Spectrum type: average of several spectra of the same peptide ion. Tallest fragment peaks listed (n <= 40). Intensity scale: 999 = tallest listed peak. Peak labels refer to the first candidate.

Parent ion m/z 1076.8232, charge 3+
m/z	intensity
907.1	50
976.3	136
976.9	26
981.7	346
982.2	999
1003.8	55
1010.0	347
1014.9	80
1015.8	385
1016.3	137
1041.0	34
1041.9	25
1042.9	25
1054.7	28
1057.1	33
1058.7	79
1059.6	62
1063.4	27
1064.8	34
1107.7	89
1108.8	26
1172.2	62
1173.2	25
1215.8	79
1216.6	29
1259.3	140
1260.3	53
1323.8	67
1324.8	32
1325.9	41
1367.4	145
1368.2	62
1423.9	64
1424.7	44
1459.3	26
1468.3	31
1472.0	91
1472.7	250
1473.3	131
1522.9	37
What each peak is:
y16++ 907.1
y18++ 1014.9
y20++ 1107.7
y22++ 1215.8
y23++ 1259.3
y24++ 1323.8
y26++ 1423.9
y27++ 1472.0
y27+++ 982.2
y28++ 1522.9
y28+++ 1015.8
b28++ 1468.3
b26++ or y25++ 1367.4
Candidates, best first:
1) ALTPLSESSEANSESQEDAETLAKEDSDFK (fairly high, 90%)
Modifications: none; Molecular formula: C133H210N34O59; Calculated mass: 3227.4477 Da; Share of listed intensity explained: 51%; Order not fixed by the main ion series: A1-L2, L5-S6, S9-E10, A11-N12, S13-E14, S15-D28, F29-K30

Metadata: Organism: Rattus norvegicus. The method of fragmentation was CID. MS2 resolution: low (0.5 m/z tolerance).